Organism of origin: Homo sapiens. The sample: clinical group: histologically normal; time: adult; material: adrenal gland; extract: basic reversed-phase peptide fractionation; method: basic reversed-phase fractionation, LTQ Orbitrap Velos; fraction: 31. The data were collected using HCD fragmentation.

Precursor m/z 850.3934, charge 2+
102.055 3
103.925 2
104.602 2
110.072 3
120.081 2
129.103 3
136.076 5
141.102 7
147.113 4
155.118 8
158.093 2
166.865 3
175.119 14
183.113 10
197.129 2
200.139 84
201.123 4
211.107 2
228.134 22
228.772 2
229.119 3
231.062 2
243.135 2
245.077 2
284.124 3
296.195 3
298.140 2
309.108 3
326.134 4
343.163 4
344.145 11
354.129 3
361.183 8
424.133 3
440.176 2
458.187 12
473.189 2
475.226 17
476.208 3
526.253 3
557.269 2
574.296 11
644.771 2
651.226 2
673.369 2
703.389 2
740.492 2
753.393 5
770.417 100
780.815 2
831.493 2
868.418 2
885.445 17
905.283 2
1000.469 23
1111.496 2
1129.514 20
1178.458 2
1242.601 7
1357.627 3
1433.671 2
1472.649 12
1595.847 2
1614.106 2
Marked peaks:
| m/z | ion |
|---|---|
| 102.06 | E immonium |
| 158.09 | y(1)-NH3 |
| 175.12 | y(1) |
| 197.13 | internal-PV |
| 200.14 | a(2) |
| 201.12 | internal-ID-CO |
| 211.11 | b(2)-NH3 |
| 228.13 | b(2) |
| 229.12 | internal-ID |
| 231.06 | internal-DD |
| 243.14 | internal-LE |
| 245.08 | internal-ED |
| 296.20 | internal-PVV |
| 326.13 | b(3)-NH3 |
| 343.16 | b(3) |
| 344.15 | internal-IDD |
| 361.18 | y(3) |
| 440.18 | b(4)-H2O |
| 458.19 | b(4) |
| 473.19 | internal-DDLE |
| 475.23 | y(4) |
| 557.27 | y(5)-NH3 |
| 574.30 | y(5) |
| 673.37 | y(6) |
| 753.39 | y(7)-NH3 |
| 770.42 | y(7) |
| 868.42 | y(8)-NH3 |
| 885.45 | y(8) |
| 1000.47 | y(9) |
| 1111.50 | y(10)-H2O |
| 1129.51 | y(10) |
| 1242.60 | y(11) |
| 1357.63 | y(12) |
| 1472.65 | y(13) |
Peptide matches: {"NIDDLEDDPVVNGER": "99%"}
Precursor error: +1.5 ppm | From protein: Ribosome quality control complex subunit TCF25 (TCF25, Q9BQ70) | Position in protein: 66-80 | Organism: Homo sapiens | Stretches of unproven order: N1-I2, G13-E14